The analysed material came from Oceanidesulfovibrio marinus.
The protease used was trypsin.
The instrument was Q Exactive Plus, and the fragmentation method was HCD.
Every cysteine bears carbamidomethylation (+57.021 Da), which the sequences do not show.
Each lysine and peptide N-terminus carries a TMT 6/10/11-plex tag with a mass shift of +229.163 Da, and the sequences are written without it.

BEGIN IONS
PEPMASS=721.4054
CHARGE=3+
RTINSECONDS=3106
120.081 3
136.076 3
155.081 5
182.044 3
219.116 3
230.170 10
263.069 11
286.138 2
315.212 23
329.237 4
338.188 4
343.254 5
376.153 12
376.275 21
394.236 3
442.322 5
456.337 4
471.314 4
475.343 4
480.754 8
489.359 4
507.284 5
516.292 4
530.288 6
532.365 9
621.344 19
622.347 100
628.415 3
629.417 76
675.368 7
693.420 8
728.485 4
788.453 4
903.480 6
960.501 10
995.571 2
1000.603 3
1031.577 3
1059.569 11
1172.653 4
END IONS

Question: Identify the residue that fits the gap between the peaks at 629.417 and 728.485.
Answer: It works out to 99.068, which fits valine (V) (residue mass 99.068).

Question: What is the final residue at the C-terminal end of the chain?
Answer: K, lysine.

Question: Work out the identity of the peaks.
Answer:
376.28,y1
475.34,y2
532.37,y3
629.42,y4
315.21,y4^2+
728.49,y5
471.31,b3
675.37,b5
788.45,b6
903.48,b7
960.50,b8
1059.57,b9
1172.65,b10
995.57,b9-CH4SO
1031.58,a9
155.08,PG internal
263.07,DM[Oxidation] internal
286.14,LDG internal
376.15,M[Oxidation]LD internal
230.17,cleaved tag

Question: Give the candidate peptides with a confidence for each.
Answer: AGIGM[Oxidation]LDGVLDM[Oxidation]VPGVK 0.99